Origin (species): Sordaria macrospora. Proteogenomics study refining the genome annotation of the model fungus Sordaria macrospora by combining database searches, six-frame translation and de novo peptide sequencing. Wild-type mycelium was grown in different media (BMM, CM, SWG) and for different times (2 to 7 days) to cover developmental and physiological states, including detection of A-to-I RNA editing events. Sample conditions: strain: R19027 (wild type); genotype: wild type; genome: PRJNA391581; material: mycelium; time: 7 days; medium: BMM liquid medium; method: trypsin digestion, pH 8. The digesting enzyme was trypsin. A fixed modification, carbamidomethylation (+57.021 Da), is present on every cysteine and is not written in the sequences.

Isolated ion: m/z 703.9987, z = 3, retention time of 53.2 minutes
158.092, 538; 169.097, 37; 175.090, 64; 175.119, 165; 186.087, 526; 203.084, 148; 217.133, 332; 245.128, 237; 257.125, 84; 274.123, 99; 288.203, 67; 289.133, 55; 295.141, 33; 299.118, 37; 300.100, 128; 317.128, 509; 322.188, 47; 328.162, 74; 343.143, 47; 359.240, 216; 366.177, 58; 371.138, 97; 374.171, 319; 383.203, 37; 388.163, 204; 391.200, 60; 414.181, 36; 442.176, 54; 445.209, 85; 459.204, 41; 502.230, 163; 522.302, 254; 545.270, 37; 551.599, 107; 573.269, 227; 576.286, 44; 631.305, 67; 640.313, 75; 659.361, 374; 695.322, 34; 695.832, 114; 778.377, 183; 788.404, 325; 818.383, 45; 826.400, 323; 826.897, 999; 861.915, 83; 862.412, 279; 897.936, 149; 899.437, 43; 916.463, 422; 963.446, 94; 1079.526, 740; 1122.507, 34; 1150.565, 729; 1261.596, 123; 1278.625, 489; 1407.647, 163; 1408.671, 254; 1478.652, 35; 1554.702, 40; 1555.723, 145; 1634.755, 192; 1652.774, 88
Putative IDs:
1. NAMAAPFEQAYQEHYALR | 99%
Elemental formula: C94H136N26O28S | Error: +0.2 ppm | Explained intensity: 71% | Protein match: Arp2/3 complex 34 kDa subunit (SMACR_00432, A0A8S8ZUI1) | Protein's organism: Sordaria macrospora | Observed mass: 2108.974 Da | Order not shown by the fragments: N1-A2, P6-E8
Matched peaks: 158.092 a2, 169.097 int AP, 175.090 int AM-28, 175.119 y1, 186.087 b2, 203.084 int AM, 217.133 int PF-28, 245.128 int PF, 274.123 int AMA, 288.203 y2, 289.133 a3, 299.118 b3-18, 300.100 b3-17, 317.128 b3, 359.240 y3, 371.138 b4-17, 374.171 int PFE, 388.163 b4, 442.176 b5-17, 445.209 int APFE, 459.204 b5, 502.230 int PFEQ, 522.302 y4, 573.269 int PFEQA, 631.305 y10-17^2+, 659.361 y5, 788.404 y6, 826.400 y13^2+, 861.915 y14^2+, 899.437 y7-17, 916.463 y7, 1079.526 y8, 1150.565 y9, 1261.596 y10-17, 1278.625 y10, 1634.755 y13-17